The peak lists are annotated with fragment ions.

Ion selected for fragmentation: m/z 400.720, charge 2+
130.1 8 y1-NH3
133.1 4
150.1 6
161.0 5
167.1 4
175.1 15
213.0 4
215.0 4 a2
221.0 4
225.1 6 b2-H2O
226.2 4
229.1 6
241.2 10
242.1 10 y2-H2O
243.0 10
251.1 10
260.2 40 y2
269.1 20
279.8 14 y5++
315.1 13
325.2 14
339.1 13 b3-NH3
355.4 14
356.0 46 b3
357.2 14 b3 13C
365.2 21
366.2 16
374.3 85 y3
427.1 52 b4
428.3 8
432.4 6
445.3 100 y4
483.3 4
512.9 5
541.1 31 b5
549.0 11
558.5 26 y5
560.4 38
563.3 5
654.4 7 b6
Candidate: (pyro)-QMLANIK, 0.99
Elemental formula: C35H61N9O10S; Backbone bonds with an ion: 5 of 6; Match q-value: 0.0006; Source protein: Large ribosomal subunit protein bL35 (rpmI, P55874); Protein's organism: Bacillus subtilis; Stretches of unproven order: Q1-M2

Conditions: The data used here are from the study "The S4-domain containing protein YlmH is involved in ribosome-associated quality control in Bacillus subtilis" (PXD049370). Species sampled: Bacillus subtilis subsp. subtilis str. 168. The sample: strain: 168; material: cells; medium: LB; extract: anti-FLAG affinity pull-down, in-gel tryptic digest. Proteolytic enzyme: trypsin. Note that the instrument was Q Exactive Plus. Low-resolution MS/MS; allow 0.5 m/z on fragment masses.